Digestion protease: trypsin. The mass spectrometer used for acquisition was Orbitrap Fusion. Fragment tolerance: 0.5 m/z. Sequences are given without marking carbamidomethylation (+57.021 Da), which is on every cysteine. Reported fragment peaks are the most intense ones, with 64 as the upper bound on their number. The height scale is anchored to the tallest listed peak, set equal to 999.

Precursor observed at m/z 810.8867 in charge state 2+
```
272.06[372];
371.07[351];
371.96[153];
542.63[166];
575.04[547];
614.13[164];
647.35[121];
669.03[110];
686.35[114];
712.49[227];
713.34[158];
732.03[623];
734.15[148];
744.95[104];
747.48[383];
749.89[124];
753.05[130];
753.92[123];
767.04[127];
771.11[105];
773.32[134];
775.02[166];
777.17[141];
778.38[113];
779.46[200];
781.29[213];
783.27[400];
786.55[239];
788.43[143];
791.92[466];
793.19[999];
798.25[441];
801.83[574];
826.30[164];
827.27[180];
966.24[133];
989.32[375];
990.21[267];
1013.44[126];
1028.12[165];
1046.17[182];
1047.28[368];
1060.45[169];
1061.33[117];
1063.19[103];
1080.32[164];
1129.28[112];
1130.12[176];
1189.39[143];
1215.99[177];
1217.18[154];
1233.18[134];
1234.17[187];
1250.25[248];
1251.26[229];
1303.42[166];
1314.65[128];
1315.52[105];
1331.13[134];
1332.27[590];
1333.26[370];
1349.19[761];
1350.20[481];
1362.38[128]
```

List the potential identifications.
SATGDEAYNGNGIVPR (confidence 0.99)

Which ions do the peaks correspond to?
272.06 y2, 371.07 y3, 614.13 b7-H2O, 712.49 y7, 732.03 y14^2+, 777.17 b8-H2O, 801.83 p-H2O^2+, 826.30 y8, 966.24 b10, 989.32 y9, 990.21 y9 M+1, 1060.45 y10, 1061.33 y10 M+1, 1063.19 b11-NH3, 1080.32 b11, 1189.39 y11, 1250.25 b13, 1251.26 b13 M+1, 1349.19 b14, 1350.20 b14 M+1

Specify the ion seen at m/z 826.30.
The signal at m/z 826.30 is annotated y8: the last 8 residues (NGNGIVPR), charge 1+.